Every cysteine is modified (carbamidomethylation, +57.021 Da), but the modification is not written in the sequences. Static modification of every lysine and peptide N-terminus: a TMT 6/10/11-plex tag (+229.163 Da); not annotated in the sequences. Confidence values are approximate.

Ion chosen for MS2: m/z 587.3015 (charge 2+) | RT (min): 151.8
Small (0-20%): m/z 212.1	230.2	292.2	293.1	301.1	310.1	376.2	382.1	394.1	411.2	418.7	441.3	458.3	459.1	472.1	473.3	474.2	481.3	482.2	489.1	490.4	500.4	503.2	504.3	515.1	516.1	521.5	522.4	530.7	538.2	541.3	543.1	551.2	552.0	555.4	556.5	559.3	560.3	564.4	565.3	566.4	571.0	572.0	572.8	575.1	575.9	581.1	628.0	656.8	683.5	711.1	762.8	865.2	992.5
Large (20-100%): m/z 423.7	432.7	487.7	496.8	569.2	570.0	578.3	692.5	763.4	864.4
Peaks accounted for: y2-18 = 292.2 | y2 = 310.1 | y3-17 = 394.1 | y3 = 411.2 | y4 = 482.2 | a3 = 565.3 | precursor-18^2 = 578.3 | b4 = 692.5 | b5 = 763.4 | b6 = 864.4 | b6 M+1 = 865.2 | b7 = 992.5
Top candidate: FSEVATQY
Match confidence: 99%
Also possible: n/a
PTMs: only the fixed ones | Theoretical neutral mass: 1172.5916 Da | Error: -2.7 ppm | Matched intensity: 38% | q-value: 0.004 | Protein: Peptidyl-prolyl cis-trans isomerase (Pin4, A0ABK0LY56) | Species: Rattus norvegicus | Neutral mass: 1172.588 Da | Specificity: one end was not made by the enzyme | Stretches of unproven order: F1-V4

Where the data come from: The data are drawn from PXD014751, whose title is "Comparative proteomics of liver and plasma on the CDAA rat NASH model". The origin of the sample is Rattus norvegicus. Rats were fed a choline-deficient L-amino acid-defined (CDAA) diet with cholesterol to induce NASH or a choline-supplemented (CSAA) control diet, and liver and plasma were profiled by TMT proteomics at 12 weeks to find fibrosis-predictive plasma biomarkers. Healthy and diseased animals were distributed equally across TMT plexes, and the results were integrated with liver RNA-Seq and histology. Sample conditions: strain: Han Wistar (RjHan:WI); time: 12 weeks on diet; diet: CDAA and CSAA animals mixed in one TMT plex. The digest was prepared with trypsin. Precursors were fragmented using CID; instrument: Orbitrap Fusion Lumos. Fragments were measured at unit resolution, so match them within 0.5 m/z.